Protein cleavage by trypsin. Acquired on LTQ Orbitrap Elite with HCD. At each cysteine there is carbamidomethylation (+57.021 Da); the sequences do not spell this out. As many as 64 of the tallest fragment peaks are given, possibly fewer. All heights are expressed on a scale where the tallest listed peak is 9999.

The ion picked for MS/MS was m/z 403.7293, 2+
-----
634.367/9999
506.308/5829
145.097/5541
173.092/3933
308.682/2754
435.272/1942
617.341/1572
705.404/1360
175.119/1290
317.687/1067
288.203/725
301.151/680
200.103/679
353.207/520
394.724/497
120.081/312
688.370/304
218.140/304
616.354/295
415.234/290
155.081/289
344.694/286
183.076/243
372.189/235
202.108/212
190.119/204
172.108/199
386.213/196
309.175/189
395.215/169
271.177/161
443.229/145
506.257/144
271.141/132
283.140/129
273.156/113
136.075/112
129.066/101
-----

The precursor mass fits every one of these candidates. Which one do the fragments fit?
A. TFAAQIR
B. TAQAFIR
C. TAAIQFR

Best fit: B

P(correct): 99%
What each peak is:
| m/z | ion |
|---|---|
| 175.119 | y1 |
| 288.203 | y2 |
| 435.272 | y3 |
| 506.308 | y4 |
| 634.367 | y5 |
| 317.687 | y5(2+) |
| 705.404 | y6 |
| 353.207 | y6(2+) |
| 173.092 | b2 |
| 301.151 | b3 |
| 372.189 | b4 |
| 271.177 | y2-NH3 |
| 617.341 | y5-NH3 |
| 309.175 | y5-NH3(2+) |
| 344.694 | y6-NH3(2+) |
| 155.081 | b2-H2O |
| 283.140 | b3-H2O |
| 145.097 | a2 |
| 273.156 | a3 |
| 394.724 | parent-H2O(2+) |
| 395.215 | parent-NH3(2+) |
| 172.108 | int. AQ-CO |
| 200.103 | int. AQ |
| 271.141 | int. AQA |
| 120.081 | immonium F |